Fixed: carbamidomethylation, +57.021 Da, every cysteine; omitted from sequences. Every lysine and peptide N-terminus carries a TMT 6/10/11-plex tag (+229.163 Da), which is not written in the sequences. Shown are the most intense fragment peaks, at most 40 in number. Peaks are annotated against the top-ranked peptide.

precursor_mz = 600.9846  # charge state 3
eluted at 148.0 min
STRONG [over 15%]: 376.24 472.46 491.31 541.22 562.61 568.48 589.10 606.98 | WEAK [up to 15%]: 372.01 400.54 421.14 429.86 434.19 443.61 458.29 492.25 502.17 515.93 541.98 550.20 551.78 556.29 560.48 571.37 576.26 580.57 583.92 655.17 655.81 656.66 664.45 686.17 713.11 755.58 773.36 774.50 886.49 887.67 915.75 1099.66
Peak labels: 376.24 -> y1 +K, 491.31 -> y2 +D, 429.86 -> y5++ +SS(ph)L, 458.29 -> b2 +EV, 571.37 -> b3 +L, 773.36 -> b5 +DS, 886.49 -> b6 +L, 472.46 -> b7++ +G, 515.93 -> b8++ +S, 655.81 -> b10++ +S(ph)L, 1099.66 -> b9-H3PO4, 664.45 -> b11-H3PO4++, 606.98 -> b10-H3PO4++ or y9-H2O++, 568.48 -> prec-H3PO4+++, 492.25 -> y2 isotope, 887.67 -> b6 isotope
Peptide matches:
* EVLDSLGSS(ph)LDK (85%)
* EVLDSLGS(ph)SLDK (10%)
These differ only in where the modification sits.
Mods: phosphorylation on S9
Formula: C69[13C]8H132N15[15N]2O29P
Explained intensity: 57%
Backbone bonds with an ion: 8 of 11
Organism: Mus musculus
Measured neutral mass: 1799.932 Da

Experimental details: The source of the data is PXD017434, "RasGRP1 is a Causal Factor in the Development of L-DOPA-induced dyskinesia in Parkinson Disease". Origin (species): Mus musculus. Experimental condition: material: striatum; treatment: L-DOPA; extract: phosphopeptide enrichment (Fe-NTA). Digestion: trypsin. Fragment spectra were generated by CID and measured on Orbitrap Fusion. Fragment masses are of low resolution, good to about 0.5 m/z.